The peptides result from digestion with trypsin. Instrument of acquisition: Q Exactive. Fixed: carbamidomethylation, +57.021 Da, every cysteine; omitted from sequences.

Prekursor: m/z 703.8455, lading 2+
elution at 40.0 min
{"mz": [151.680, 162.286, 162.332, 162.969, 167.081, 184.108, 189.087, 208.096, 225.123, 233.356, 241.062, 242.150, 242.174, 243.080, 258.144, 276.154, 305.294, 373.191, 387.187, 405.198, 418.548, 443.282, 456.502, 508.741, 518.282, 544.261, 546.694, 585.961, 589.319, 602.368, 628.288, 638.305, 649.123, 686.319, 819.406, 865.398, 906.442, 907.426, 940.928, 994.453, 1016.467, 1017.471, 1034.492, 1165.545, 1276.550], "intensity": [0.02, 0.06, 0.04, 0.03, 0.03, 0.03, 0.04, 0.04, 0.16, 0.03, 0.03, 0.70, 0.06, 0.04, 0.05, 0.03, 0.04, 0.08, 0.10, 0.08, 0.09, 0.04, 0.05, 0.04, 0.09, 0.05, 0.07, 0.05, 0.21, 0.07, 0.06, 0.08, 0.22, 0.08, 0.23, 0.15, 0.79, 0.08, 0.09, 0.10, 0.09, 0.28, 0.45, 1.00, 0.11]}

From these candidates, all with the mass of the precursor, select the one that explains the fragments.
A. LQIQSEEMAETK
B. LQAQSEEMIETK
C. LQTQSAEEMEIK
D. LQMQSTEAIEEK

Which one? D, LQMQSTEAIEEK. Count the b and y ions that match: 2 for A, 2 for B, 2 for C and 10 for D.

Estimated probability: 0.99
Fragment assignments: internal ST at 189.09, b2-NH3 at 225.12, b2 at 242.15, y2-H2O at 258.14, y2 at 276.15, b3 at 373.19, y3-H2O at 387.19, y3 at 405.20, y4 at 518.28, y5 at 589.32, y7 at 819.41, y8 at 906.44, y9-NH3 at 1017.47, y9 at 1034.49, y10 at 1165.55